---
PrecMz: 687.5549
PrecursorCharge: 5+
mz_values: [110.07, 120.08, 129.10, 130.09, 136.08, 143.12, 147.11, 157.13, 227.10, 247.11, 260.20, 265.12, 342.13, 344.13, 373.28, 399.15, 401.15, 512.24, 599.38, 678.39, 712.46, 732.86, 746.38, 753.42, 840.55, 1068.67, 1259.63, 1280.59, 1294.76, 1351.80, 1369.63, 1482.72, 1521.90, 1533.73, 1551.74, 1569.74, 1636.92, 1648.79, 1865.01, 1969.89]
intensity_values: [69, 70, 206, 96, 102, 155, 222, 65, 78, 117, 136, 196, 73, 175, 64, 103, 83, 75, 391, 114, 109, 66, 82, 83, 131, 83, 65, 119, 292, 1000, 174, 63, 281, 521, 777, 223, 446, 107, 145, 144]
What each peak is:
y1: 147.11
y2: 260.20
y3: 373.28
y5: 599.38
y6: 712.46
y7: 840.55
y9: 1068.67
y11: 1294.76
y14: 1521.90
y15: 1636.92
y17: 1865.01
b12: 1369.63
b13: 1482.72
b14: 1569.74
b18: 1969.89
y1-H2O: 129.10
y1-NH3: 130.09
b11-H2O: 1280.59
b13-H2O++: 732.86
b14-H2O: 1551.74
b15-H2O: 1648.79
a2: 265.12
int PE: 227.10
int PED: 342.13
int PMD: 344.13
int GPED: 399.15
int PMDG: 401.15
immonium H: 110.07
immonium Y: 136.08
Matches:
1. EYNGQYHVLHGAISPMDGIGPEDIKIPELLK, secure
Modified residues: none
Monoisotopic mass: 3432.7388 Da
Precursor mass error: -0.2 ppm
Intensity explained: 69%
Cleavages seen: 14 of 30
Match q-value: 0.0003
Protein's organism: Bacillus subtilis
Order not fixed by the main ion series: E1-A12, P15-M16, I19-G20, P21-E22, D23-I24, P27-E28

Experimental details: Sample species: Bacillus subtilis subsp. subtilis str. 168. Experimental condition: strain: 168. Digestion of the proteins employed trypsin. MS instrument: Q Exactive.